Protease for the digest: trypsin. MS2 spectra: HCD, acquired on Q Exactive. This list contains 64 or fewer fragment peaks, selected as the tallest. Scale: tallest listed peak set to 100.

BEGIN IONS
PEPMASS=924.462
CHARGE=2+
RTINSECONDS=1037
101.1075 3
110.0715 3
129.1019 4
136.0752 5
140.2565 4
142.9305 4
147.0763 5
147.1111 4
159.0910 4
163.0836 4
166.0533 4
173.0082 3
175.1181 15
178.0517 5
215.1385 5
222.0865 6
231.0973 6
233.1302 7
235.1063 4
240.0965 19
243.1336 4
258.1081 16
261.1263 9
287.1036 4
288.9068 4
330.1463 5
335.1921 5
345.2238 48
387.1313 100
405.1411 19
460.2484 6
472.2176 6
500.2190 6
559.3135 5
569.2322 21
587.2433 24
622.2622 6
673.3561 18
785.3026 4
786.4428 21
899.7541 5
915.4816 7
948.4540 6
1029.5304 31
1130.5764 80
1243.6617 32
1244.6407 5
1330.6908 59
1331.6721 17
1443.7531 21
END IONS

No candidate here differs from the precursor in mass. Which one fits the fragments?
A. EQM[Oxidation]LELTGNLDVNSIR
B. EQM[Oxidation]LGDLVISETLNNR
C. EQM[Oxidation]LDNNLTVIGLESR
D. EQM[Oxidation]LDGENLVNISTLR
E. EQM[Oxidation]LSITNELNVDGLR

Option E. Looking at matched b and y ions, we get 5 for A, 5 for B, 5 for C, 5 for D and 14 for E.

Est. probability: 99%
Fragment assignments: 175.1181: y1, 215.1385: int. IT, 233.1302: int. M[Oxidation]L-CO, 240.0965: b2-H2O, 243.1336: int. EL, 258.1081: b2, 261.1263: int. M[Oxidation]L, 345.2238: y3, 387.1313: b3-H2O, 405.1411: b3, 460.2484: y4, 500.2190: b4-H2O, 559.3135: y5, 587.2433: b5-H2O, 673.3561: y6, 786.4428: y7, 915.4816: y8, 1029.5304: y9, 1130.5764: y10, 1243.6617: y11, 1330.6908: y12, 1443.7531: y13